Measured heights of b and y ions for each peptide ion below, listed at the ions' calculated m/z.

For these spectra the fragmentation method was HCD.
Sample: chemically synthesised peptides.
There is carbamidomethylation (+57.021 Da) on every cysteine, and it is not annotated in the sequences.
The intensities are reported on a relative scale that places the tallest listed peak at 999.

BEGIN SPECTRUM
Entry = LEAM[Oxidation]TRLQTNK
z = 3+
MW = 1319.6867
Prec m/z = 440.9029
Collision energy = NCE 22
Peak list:
147.113;9 = y1
243.134;186 = b2
261.156;6 = y2
314.171;9 = b3
359.681;4 = b6^2
362.203;5 = y3
380.227;5 = y6^2
416.223;1 = b7^2
430.751;26 = y7^2
461.206;3 = b4
480.253;4 = b8^2
490.262;3 = y4
504.269;46 = y8^2
530.776;18 = b9^2
539.787;999 = y9^2
587.798;3 = b10^2
603.346;3 = y5
604.309;502 = y10^2
718.355;2 = b6
831.439;1 = b7
860.495;1 = y7
959.498;1 = b8
END SPECTRUM

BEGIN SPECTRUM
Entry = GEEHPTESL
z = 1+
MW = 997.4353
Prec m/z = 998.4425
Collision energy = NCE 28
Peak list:
453.173;999 = b4
546.277;575 = y5
550.226;118 = b5
683.336;180 = y6
780.316;363 = b7
812.378;180 = y7
867.348;179 = b8
END SPECTRUM

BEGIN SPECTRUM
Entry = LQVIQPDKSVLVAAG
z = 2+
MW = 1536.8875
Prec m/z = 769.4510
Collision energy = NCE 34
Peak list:
147.076;96 = y2
218.114;67 = y3
242.150;999 = b2
317.182;15 = y4
341.218;623 = b3
454.302;119 = b4
505.287;41 = b9^2
554.822;35 = b10^2
582.361;99 = b5
611.364;11 = b11^2
744.461;7 = y8
794.441;17 = b7
922.536;8 = b8
956.541;38 = y10
1009.568;52 = b9
1108.636;125 = b10
1197.684;12 = y12
1221.720;102 = b11
1296.752;7 = y13
1320.789;7 = b12
END SPECTRUM

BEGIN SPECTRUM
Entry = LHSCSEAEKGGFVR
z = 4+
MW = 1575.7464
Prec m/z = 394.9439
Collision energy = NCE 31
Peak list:
175.119;339 = y1
251.150;415 = b2
274.187;118 = y2
332.200;270 = y6^2
338.182;154 = b3
396.722;62 = y7^2
421.256;49 = y3
432.240;412 = y8^2
478.277;151 = y4
496.762;81 = y9^2
498.213;75 = b4
535.299;999 = y5
540.278;52 = y10^2
585.245;72 = b5
663.394;277 = y6
792.436;47 = y7
END SPECTRUM

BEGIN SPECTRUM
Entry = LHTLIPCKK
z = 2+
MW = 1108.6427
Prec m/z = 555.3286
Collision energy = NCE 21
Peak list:
147.113;47 = y1
251.150;801 = b2
352.198;173 = b3
465.282;38 = b4
498.787;280 = y8^2
532.291;353 = y4
578.366;286 = b5
645.375;86 = y5
758.459;174 = y6
859.507;999 = y7
END SPECTRUM

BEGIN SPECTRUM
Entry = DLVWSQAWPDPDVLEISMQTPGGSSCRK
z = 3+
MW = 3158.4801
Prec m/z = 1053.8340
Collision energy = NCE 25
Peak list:
229.118;193 = b2
328.187;238 = b3
424.706;21 = y8^2
514.266;106 = b4
601.298;52 = b5
637.309;35 = y5
648.295;22 = y12^2
694.330;22 = y6
729.357;25 = b6
800.394;218 = b7
848.404;134 = y8
875.435;56 = y16^2
949.452;60 = y9
981.475;465 = y18^2
986.473;68 = b8
1038.988;34 = y19^2
1077.511;32 = y10
1087.514;999 = y20^2
1180.554;473 = y21^2
1216.073;158 = y22^2
1280.102;59 = y23^2
1295.583;82 = y12
1295.605;82 = b11
1323.618;183 = y24^2
1408.667;31 = y13
1416.658;72 = y25^2
1537.710;40 = y14
1650.794;26 = y15
1961.942;26 = y18
END SPECTRUM

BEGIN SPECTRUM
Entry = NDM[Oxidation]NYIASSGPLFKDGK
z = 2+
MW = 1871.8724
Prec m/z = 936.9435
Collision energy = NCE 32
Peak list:
147.113;83 = y1
204.134;243 = y2
230.077;196 = b2
319.161;278 = y3
377.113;290 = b3
447.256;288 = y4
491.155;244 = b4
518.277;36 = y10^2
594.325;296 = y5
654.219;545 = b5
767.303;48 = b6
804.461;186 = y7
822.409;50 = y15^2
838.340;49 = b7
861.483;297 = y8
879.922;44 = y16^2
948.515;287 = y9
1035.547;505 = y10
1106.584;999 = y11
1219.668;531 = y12
1382.731;166 = y13
1496.774;101 = y14
END SPECTRUM

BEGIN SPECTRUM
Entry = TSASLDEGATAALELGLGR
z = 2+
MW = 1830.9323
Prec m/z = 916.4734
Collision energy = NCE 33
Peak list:
175.119;98 = y1
189.087;126 = b2
232.140;139 = y2
260.124;85 = b3
345.224;72 = y3
347.156;183 = b4
402.246;334 = y4
460.240;22 = b5
515.330;331 = y5
575.267;87 = b6
644.373;267 = y6
704.310;14 = b7
757.457;297 = y7
761.331;15 = b8
828.494;446 = y8
899.531;528 = y9
1000.579;791 = y10
1071.616;343 = y11
1128.637;999 = y12
1257.680;471 = y13
1372.707;725 = y14
1485.791;129 = y15
1572.823;88 = y16
END SPECTRUM

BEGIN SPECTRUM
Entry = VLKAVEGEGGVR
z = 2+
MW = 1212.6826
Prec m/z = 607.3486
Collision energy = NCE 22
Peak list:
175.119;36 = y1
213.160;95 = b2
331.209;15 = y3
341.255;88 = b3
388.230;76 = y4
412.292;209 = b4
501.272;999 = y10^2
511.360;173 = b5
517.273;31 = y5
557.814;188 = y11^2
574.294;251 = y6
640.403;162 = b6
697.424;15 = b7
703.337;326 = y7
802.405;333 = y8
826.467;45 = b8
873.442;514 = y9
1001.537;145 = y10
1039.578;21 = b11
END SPECTRUM

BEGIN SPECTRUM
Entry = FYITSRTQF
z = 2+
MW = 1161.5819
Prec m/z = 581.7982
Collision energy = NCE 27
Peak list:
166.086;55 = y1
311.139;498 = b2
395.193;8 = y3
424.223;41 = b3
426.732;27 = y7^2
499.259;21 = b8^2
508.264;23 = y8^2
525.271;26 = b4
551.294;27 = y4
638.326;178 = y5
739.373;769 = y6
768.404;26 = b6
852.457;999 = y7
869.452;19 = b7
997.510;40 = b8
1015.521;121 = y8
END SPECTRUM

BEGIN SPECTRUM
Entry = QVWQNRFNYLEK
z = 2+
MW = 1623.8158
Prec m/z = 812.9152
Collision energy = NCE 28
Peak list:
147.113;28 = y1
228.134;30 = b2
276.155;37 = y2
389.239;11 = y3
666.346;10 = y5
699.352;35 = y10^2
813.414;999 = y6
1073.528;12 = b8
1236.591;13 = b9
1349.675;17 = b10
1397.696;13 = y10
END SPECTRUM

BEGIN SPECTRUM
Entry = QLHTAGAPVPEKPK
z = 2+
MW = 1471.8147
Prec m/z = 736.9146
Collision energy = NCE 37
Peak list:
147.113;275 = y1
244.166;999 = y2
372.261;139 = y3
379.209;281 = b3
598.356;517 = y5
679.352;121 = b7
794.477;109 = y7
922.536;123 = y9
1094.620;131 = y11
END SPECTRUM